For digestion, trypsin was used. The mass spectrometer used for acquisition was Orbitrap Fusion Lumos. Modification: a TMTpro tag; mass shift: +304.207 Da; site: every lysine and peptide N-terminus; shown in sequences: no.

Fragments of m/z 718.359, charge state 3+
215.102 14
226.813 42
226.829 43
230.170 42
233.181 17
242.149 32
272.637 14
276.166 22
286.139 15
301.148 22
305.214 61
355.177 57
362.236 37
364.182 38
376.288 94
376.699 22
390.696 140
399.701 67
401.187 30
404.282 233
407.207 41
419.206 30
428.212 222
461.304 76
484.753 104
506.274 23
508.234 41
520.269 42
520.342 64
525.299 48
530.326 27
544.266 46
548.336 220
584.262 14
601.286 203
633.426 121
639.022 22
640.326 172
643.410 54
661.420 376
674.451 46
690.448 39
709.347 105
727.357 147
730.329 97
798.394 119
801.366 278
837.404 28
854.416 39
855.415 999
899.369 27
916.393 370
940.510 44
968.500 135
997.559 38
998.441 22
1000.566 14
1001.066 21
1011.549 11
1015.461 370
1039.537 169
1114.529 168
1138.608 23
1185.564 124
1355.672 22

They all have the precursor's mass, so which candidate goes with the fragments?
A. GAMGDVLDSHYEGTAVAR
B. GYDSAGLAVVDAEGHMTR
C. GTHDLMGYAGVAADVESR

B fits best. In terms of matched b and y ions, the counts are 2 for A, 24 for B and 1 for C.

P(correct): 99%
Fragment annotation: 276.166 [y2], 407.207 [y3], 544.266 [y4], 272.637 [y4^2], 601.286 [y5], 301.148 [y5^2], 730.329 [y6], 801.366 [y7], 401.187 [y7^2], 916.393 [y8], 1015.461 [y9], 508.234 [y9^2], 1114.529 [y10], 1185.564 [y11], 1355.672 [y13], 362.236 [b1], 525.299 [b2], 640.326 [b3], 727.357 [b4], 798.394 [b5], 855.415 [b6], 968.500 [b7], 1039.537 [b8], 1138.608 [b9], 584.262 [y5-NH3], 899.369 [y8-NH3], 998.441 [y9-NH3], 709.347 [b4-H2O], 837.404 [b6-H2O], 940.510 [a7], 1011.549 [a8], 215.102 [int. VD], 242.149 [int. AGL], 286.139 [int. VDA], 305.214 [cleaved tag]